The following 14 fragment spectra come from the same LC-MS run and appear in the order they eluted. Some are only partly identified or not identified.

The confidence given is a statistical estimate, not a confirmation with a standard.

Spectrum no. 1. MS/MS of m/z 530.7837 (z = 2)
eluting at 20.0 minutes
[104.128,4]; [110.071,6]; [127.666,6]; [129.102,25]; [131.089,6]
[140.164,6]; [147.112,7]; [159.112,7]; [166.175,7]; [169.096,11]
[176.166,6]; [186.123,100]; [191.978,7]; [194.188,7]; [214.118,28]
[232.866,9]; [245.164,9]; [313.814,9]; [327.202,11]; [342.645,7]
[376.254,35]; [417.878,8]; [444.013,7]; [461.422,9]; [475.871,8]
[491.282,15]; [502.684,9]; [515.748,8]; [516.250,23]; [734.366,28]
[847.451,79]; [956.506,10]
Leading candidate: NVLNEN[Deamidated]TKK [confident]
Annotation:
- 186.12: a2+
- 847.45: y7+
- 376.25: y3+
- 734.37: y6+
- 214.12: b2+
- 129.10: y1-H2O+
- 491.28: y4+
- 327.20: b3+
- 147.11: y1+

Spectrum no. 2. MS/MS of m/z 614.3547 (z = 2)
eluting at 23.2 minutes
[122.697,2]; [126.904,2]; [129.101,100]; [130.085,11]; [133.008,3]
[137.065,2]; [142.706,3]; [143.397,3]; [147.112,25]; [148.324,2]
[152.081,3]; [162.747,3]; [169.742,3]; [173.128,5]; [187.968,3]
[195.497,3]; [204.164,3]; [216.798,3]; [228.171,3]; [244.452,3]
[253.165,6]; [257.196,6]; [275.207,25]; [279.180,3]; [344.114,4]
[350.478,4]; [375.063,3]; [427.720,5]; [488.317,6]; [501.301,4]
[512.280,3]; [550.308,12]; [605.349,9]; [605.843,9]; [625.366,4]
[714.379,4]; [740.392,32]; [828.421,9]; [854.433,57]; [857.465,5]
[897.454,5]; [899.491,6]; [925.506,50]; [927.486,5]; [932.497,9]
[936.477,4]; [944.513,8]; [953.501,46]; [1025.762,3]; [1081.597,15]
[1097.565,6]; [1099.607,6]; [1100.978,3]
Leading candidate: [Delta:H(2)C(2)]-LRSEIDNVKK [fairly confident]
Annotation:
- 129.10: y1-H2O+
- 854.43: b7+
- 925.51: a8+
- 953.50: b8+
- 740.39: b6+
- 147.11: y1+
- 275.21: y2+
- 1081.60: b9+
- 130.09: y1-NH3+
- 605.35: parent-H2O++
- 605.84: parent-NH3++
- 932.50: y8+
- 488.32: y4+
- 257.20: y2-H2O+
- 427.72: b7++
- 625.37: b5+
- 936.48: b8-NH3+
- 228.17: int. VK
- 512.28: b4+
- 279.18: b2-NH3+

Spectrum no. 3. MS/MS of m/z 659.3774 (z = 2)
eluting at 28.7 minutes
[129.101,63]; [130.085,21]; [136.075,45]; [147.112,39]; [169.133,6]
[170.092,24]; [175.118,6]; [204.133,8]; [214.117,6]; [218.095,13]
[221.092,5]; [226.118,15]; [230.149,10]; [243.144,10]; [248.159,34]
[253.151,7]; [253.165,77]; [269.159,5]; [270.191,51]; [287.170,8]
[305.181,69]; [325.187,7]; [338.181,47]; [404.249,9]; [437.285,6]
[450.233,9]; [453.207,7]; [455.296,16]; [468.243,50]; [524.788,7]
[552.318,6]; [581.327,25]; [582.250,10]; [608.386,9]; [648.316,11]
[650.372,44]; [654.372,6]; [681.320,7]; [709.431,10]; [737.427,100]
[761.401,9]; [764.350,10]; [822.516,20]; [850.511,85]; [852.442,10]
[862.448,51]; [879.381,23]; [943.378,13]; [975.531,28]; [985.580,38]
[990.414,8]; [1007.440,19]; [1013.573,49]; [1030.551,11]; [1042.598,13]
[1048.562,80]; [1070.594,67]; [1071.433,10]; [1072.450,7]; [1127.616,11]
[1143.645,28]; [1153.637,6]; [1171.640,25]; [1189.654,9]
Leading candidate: VNKITIDEVTGK selected as M+1 [confident]
Annotation:
- 305.18: y3+
- 129.10: y1-H2O+
- 862.45: y8+
- 147.11: y1+
- 975.53: y9+
- 130.09: y1-NH3+
- 455.30: b4+
- 648.32: y6+
- 761.40: y7+
- 404.25: y4+
- 204.13: y2+
- 287.17: y3-H2O+
- 325.19: b3-NH3+
- 437.29: b4-H2O+
- 552.32: y10++
- 214.12: b2+

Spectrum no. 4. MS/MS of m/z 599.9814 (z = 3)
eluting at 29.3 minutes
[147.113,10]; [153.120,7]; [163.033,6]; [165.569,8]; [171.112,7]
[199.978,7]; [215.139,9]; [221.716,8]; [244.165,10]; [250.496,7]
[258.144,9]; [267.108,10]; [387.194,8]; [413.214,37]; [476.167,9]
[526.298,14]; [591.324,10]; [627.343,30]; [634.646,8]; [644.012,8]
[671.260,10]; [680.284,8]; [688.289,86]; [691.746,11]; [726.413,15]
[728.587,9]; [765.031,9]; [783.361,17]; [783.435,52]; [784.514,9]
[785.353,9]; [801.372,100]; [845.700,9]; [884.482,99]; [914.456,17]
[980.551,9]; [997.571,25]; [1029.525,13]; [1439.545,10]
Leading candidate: KSGEN[Deamidated]GNILTGVTIHEK [tentative]; KSGENGN[Deamidated]ILTGVTIHEK [doubtful]
Localization is not certain.
Annotation (first sequence):
- 801.37: b8+
- 884.48: y8+
- 688.29: b7+
- 783.44: y7+
- 413.21: y3+
- 627.34: y5+
- 997.57: y9+
- 914.46: b9+
- 783.36: b8-H2O+
- 726.41: y6+
- 526.30: y4+
- 147.11: y1+
- 671.26: b7-NH3+
- 267.11: int. HE
- 258.14: y2-H2O+
- 215.14: int. LT

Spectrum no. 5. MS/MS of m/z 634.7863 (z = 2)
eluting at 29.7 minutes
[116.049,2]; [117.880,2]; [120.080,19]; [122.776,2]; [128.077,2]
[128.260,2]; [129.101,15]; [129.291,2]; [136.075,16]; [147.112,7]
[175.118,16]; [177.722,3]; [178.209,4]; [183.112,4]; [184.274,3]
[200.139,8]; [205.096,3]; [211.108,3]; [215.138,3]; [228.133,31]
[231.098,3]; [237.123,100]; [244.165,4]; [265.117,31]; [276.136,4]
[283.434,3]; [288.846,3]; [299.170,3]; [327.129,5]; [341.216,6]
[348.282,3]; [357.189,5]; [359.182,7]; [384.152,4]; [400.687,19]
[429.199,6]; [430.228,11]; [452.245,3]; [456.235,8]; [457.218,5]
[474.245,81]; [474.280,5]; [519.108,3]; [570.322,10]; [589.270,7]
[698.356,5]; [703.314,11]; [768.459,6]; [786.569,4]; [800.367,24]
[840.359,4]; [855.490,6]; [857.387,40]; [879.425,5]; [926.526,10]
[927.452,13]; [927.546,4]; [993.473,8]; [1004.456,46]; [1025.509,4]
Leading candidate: TYFGPNDPW[Oxidation]R [leaning]; TYFGPNDP[Oxidation]WR [doubtful]
Localization is not certain.
Annotation (first sequence):
- 237.12: a2+
- 474.25: y3+
- 1004.46: y8+
- 857.39: y7+
- 265.12: b2+
- 800.37: y6+
- 120.08: F immonium
- 400.69: y6++
- 136.08: Y immonium
- 175.12: y1+
- 703.31: y5+
- 456.24: y3-H2O+
- 359.18: y2-H2O+
- 589.27: y4+
- 429.20: y7++
- 327.13: int. PND
- 457.22: y3-NH3+
- 840.36: y7-NH3+
- 384.15: int. GPND
- 205.10: int. FG

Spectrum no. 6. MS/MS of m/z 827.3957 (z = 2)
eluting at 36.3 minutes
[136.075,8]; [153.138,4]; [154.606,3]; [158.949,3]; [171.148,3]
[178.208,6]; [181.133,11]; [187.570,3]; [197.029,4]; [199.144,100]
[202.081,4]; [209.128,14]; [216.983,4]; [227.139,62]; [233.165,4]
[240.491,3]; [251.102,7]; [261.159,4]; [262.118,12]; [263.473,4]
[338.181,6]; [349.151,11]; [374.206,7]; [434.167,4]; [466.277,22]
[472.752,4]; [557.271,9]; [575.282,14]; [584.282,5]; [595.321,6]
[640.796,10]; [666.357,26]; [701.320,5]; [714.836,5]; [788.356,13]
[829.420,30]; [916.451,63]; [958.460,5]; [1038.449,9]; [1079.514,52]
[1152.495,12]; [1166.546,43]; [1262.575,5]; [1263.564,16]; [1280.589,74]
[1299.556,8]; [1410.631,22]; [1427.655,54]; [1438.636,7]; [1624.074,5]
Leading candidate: [Acetyl]-ALFNSYSYAEYRK [fairly confident]
Annotation:
- 199.14: a2+
- 1280.59: y10+
- 916.45: y7+
- 227.14: b2+
- 1427.66: y11+
- 1079.51: y8+
- 1166.55: y9+
- 829.42: y6+
- 666.36: y5+
- 1410.63: y11-NH3+
- 466.28: y3+
- 1263.56: y10-NH3+
- 575.28: b5+
- 209.13: b2-H2O+
- 262.12: int. FN
- 349.15: int. FNS
- 640.80: y10++
- 557.27: b5-H2O+
- 136.08: Y immonium
- 374.21: b3+
- 251.10: int. SY
- 595.32: y4+
- 1262.58: y10-H2O+
- 233.17: int. LF-CO
- 261.16: int. LF
- 202.08: int. NS

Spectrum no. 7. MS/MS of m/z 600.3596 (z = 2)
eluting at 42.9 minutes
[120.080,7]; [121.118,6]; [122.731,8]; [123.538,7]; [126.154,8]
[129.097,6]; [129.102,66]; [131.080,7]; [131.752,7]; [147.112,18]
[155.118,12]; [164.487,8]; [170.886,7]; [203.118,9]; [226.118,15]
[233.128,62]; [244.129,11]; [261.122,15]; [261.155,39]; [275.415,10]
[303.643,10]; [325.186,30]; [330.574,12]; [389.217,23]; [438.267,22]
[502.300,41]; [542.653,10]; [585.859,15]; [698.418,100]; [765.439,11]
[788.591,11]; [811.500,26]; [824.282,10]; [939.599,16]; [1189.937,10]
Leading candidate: [Delta:H(2)C(2)]-SFKIPNLINK [fairly confident]
Annotation:
- 698.42: y6+
- 129.10: y1-H2O+
- 233.13: a2+
- 502.30: b4+
- 261.16: y2+
- 325.19: int. IPN
- 811.50: y7+
- 389.22: b3+
- 438.27: int. IPNL
- 147.11: y1+
- 939.60: y8+
- 261.12: b2+
- 244.13: y2-NH3+
- 120.08: F immonium

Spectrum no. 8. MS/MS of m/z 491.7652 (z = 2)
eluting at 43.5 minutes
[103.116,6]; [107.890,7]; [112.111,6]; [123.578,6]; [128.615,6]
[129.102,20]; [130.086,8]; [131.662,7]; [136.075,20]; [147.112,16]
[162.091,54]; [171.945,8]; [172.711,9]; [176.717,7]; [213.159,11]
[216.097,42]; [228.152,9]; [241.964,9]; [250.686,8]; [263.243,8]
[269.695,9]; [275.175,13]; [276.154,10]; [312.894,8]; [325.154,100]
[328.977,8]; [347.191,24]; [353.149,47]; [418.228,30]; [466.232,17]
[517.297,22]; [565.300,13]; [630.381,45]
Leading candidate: [Delta:H(2)C(2)]-YYIVAAEK [fairly confident]
Annotation:
- 325.15: a2+
- 162.09: a1+
- 353.15: b2+
- 630.38: y6+
- 418.23: y4+
- 347.19: y3+
- 517.30: y5+
- 129.10: y1-H2O+
- 136.08: Y immonium
- 466.23: b3+
- 147.11: y1+
- 565.30: b4+
- 213.16: int. IV
- 276.15: y2+
- 130.09: y1-NH3+

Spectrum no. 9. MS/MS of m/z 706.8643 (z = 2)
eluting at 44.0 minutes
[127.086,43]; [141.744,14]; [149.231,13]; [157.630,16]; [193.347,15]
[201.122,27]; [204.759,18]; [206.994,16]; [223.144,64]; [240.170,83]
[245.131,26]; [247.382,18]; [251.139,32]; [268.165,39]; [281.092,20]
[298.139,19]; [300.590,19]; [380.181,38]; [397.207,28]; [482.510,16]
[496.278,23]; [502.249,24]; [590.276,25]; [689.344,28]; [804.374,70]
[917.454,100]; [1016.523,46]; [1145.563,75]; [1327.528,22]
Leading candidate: [Delta:H(2)C(2)]-QLEVLDVNEEAK [tentative]
Annotation:
- 917.45: y8+
- 240.17: a2+
- 1145.56: y10+
- 804.37: y7+
- 1016.52: y9+
- 127.09: a1+
- 268.17: b2+
- 380.18: b3-NH3+
- 251.14: b2-NH3+
- 397.21: b3+
- 689.34: y6+
- 201.12: y2-NH3+
- 590.28: y5+
- 496.28: b4+

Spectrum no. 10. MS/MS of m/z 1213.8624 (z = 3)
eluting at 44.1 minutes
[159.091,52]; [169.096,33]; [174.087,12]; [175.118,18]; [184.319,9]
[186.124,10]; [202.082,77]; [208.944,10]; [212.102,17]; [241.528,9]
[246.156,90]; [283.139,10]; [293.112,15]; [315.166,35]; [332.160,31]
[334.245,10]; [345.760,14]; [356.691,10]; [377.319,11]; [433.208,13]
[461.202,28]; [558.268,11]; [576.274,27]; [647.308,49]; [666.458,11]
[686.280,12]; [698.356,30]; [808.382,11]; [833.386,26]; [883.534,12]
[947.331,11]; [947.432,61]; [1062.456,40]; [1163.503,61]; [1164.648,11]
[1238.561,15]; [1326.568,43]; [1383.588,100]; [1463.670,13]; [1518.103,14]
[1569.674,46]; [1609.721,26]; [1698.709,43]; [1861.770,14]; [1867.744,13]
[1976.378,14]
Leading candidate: SNIYDKSGTGTNWANPAYEWGYTDNWANTDAR selected as M+1 [confident]
Annotation:
- 1383.59: y12+
- 246.16: y2+
- 202.08: b2+
- 1163.50: y10+
- 947.43: y8+
- 159.09: W immonium
- 647.31: y6+
- 1569.67: y13+
- 1326.57: y11+
- 1698.71: y14+
- 1062.46: y9+
- 315.17: b3+
- 169.10: int. PA
- 332.16: int. PAY
- 461.20: b4-NH3+
- 576.27: y5+
- 833.39: y7+
- 1609.72: b15+
- 175.12: y1+
- 212.10: int. NP
- 293.11: int. YE
- 1238.56: b12+
- 1861.77: y15+
- 433.21: b8++
- 174.09: a2+
- 808.38: b7+
- 283.14: int. ANP

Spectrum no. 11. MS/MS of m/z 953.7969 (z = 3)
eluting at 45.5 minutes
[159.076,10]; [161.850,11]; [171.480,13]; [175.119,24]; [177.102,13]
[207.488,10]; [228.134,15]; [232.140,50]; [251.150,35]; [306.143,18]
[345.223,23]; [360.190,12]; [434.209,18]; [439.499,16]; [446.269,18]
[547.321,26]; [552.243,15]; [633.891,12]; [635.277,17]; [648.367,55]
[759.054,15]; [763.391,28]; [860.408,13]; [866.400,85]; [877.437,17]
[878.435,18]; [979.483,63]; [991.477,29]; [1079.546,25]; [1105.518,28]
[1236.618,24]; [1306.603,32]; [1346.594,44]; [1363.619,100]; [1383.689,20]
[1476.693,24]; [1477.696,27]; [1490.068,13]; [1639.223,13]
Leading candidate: LHN[Deamidated]GETVNIVTGFIGSNNNNDTTTLGR [fairly confident]
Annotation:
- 1363.62: y13+
- 866.40: b8+
- 979.48: b9+
- 648.37: y6+
- 232.14: y2+
- 1346.59: y13-NH3+
- 251.15: b2+
- 1306.60: y12+
- 991.48: y9+
- 763.39: y7+
- 1105.52: y10+
- 1477.70: y14+ iso1
- 547.32: y5+
- 1236.62: b12+
- 175.12: y1+
- 1476.69: y14+
- 345.22: y3+
- 1383.69: b13+
- 306.14: int. TGF
- 446.27: y4+
- 878.44: y8+ iso1
- 635.28: b6-H2O+
- 877.44: y8+
- 228.13: int. NI
- 552.24: b5+
- 860.41: y8-NH3+
- 159.08: int. TG

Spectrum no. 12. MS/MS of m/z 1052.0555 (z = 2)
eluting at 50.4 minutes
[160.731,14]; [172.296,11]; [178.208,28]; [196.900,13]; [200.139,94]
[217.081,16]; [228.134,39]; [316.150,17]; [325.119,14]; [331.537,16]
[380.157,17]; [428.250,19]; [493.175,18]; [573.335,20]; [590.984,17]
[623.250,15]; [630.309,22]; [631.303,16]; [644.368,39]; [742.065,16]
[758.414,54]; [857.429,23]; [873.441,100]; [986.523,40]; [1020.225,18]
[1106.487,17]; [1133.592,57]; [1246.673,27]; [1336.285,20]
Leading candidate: NITDVSNLIFIN[Deamidated]NAGQQIK [leaning]; NITDVSNLIFINN[Deamidated]AGQQIK [doubtful]
Localization is not certain.
Annotation (first sequence):
- 873.44: y8+
- 200.14: a2+
- 1133.59: y10+
- 758.41: y7+
- 986.52: y9+
- 228.13: b2+
- 644.37: y6+
- 1246.67: y11+
- 857.43: b8+
- 630.31: b6+
- 573.34: y5+
- 428.25: int. SNLI
- 316.15: int. TDV
- 217.08: int. TD

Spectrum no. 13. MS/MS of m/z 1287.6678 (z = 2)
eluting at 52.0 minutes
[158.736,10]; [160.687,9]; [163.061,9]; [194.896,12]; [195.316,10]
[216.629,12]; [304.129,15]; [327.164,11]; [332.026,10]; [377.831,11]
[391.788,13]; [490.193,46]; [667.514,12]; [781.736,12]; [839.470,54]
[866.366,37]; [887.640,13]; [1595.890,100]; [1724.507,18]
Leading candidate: [Acetyl]-NFADYNVLPAQISFIPKPTGSPR [tentative]
Annotation:
- 1595.89: y15+
- 839.47: y8+
- 490.19: b4+
- 866.37: b7+
- 304.13: b2+

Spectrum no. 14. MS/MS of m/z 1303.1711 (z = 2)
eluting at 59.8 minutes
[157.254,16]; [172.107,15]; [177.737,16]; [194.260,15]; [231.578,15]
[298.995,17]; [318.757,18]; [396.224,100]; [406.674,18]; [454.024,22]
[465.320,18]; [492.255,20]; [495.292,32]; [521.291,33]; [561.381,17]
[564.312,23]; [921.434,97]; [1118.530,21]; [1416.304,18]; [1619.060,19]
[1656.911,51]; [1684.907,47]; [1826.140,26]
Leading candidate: [Delta:H(2)C(2)]-LGAQVSVVEFMDRIIPGMDSSLSK [tentative]
Annotation:
- 396.22: b4+
- 921.43: y9+
- 1656.91: a15+
- 1684.91: b15+
- 521.29: y5+
- 495.29: b5+
- 564.31: b6-H2O+

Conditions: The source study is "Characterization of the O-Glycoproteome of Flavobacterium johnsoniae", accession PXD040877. Sample origin: Flavobacterium johnsoniae UW101. Recorded for this sample: strain: UW101; extract: SDS-PAGE gel bands, trypsin digest. Proteolysis was carried out with trypsin. Acquisition instrument: Orbitrap Fusion Lumos.